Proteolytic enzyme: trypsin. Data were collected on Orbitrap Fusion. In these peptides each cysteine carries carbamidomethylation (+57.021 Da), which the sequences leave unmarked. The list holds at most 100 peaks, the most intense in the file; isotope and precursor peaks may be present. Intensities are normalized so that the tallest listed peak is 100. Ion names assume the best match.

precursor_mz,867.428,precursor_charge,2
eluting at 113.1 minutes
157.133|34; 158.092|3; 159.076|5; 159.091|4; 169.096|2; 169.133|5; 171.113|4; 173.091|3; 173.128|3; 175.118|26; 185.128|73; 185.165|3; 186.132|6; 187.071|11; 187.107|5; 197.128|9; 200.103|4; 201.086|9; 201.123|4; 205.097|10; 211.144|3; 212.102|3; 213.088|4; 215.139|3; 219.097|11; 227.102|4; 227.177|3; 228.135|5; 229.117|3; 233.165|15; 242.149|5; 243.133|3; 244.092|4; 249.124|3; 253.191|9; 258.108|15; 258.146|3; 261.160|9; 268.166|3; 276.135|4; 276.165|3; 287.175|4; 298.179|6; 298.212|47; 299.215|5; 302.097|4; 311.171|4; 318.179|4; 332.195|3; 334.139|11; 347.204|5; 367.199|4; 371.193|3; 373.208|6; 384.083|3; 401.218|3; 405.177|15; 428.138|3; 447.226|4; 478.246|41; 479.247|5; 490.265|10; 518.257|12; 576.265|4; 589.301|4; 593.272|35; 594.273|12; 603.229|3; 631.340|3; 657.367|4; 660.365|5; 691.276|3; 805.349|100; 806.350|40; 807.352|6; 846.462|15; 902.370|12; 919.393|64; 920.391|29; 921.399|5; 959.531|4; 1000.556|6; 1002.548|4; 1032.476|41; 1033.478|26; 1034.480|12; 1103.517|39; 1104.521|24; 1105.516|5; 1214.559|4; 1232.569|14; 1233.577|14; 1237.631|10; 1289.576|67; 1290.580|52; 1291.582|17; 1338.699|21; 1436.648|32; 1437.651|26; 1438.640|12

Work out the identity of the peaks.
175.118 (y1 +R), 276.165 (y2 +T), 347.204 (y3 +A), 478.246 (y4 +M), 593.272 (y5 +D), 805.349 (y7 +PD), 919.393 (y8 +N), 1032.476 (y9 +L), 1103.517 (y10 +A), 1289.576 (y12 +GE), 1436.648 (y13 +F), 185.128 (b2 +AL), 298.212 (b3 +L), 631.340 (b6 +FGE), 158.092 (y1-NH3), 691.276 (y6-NH3), 902.370 (y8-NH3), 157.133 (a2), 159.076 (internal-GE-CO), 173.091 (internal-AT), 187.071 (internal-GE), 201.086 (internal-EA), 205.097 (internal-FG), 212.102 (internal-NP), 213.088 (internal-PD), 227.177 (internal-LL), 228.135 (internal-LN), 233.165 (internal-LF-CO), 258.108 (internal-GEA), 261.160 (internal-LF), 318.179 (internal-LFG), 334.139 (internal-FGE), 371.193 (internal-GEAL), 405.177 (internal-FGEA), 447.226 (internal-LFGE), 186.132 (b2 iso1), 299.215 (b3 iso1), 479.247 (y4 iso1), 594.273 (y5 iso1), 806.350 (y7 iso1), 807.352 (y7 iso2), 920.391 (y8 iso1), 921.399 (y8 iso2), 1033.478 (y9 iso1), 1034.480 (y9 iso2), 1104.521 (y10 iso1), 1105.516 (y10 iso2), 1290.580 (y12 iso1), 1291.582 (y12 iso2), 1437.651 (y13 iso1)

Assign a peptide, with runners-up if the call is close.
ALLFGEALNPDDMATR
Certainty: near certain

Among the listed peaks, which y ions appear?
y1, y2, y3, y4, y5, y7, y8, y9, y10, y12 and y13.

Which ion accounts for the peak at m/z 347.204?
mz=347.204; ion=y3; description=the last 3 residues (ATR), charge 1+

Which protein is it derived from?
ABC transporter, ATP binding/permease protein (SPO0110, Q5LWQ5, Ruegeria pomeroyi), residues 327 to 342.

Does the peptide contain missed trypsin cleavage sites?
Missed cleavages: none.